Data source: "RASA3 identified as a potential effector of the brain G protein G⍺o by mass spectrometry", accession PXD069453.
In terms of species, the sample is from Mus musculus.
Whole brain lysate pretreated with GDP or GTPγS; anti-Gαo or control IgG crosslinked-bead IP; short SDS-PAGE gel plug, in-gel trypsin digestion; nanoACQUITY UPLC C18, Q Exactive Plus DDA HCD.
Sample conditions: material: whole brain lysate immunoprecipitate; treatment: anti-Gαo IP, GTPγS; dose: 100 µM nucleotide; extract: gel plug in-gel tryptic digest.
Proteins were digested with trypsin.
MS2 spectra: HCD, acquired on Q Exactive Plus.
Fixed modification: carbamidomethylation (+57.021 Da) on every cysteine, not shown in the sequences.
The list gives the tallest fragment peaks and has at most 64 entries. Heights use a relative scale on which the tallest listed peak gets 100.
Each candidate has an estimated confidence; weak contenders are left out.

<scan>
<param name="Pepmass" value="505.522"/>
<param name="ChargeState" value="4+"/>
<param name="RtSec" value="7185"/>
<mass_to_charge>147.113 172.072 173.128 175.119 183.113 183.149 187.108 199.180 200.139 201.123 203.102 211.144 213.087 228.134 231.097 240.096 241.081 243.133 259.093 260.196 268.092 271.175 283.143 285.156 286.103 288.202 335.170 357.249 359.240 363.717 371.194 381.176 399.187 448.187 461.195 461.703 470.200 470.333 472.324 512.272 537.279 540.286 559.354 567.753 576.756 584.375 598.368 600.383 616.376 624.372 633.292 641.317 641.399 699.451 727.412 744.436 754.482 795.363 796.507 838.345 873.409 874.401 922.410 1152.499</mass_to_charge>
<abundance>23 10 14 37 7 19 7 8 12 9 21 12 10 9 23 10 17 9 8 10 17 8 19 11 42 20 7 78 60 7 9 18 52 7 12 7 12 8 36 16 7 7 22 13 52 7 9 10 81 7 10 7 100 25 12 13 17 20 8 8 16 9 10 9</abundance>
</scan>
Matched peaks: y1 (147.113), a2 (203.102), b2-H2O (213.087), b2 (231.097), y2 (260.196), LGN internal (285.156), y3 (357.249), b8-H2O²⁺ (461.195), b8²⁺ (470.200), y4 (470.333), b10-H2O²⁺ (567.753), b10²⁺ (576.756), y5 (584.375), y6-NH3 (624.372), b11²⁺ (633.292), y6 (641.399), y7 (754.482), b7 (838.345), b10 (1152.499)
Candidate: TEEFHGHTVNLLGNLPLK (0.99)
Elemental formula: C91H143N25O27
Theoretical neutral mass: 2018.0585 Da
Share of listed intensity explained: 36%
Bond coverage: 11 of 17
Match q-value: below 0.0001
Order not fixed by the main ion series: T1-E2, E3-H7, V9-N10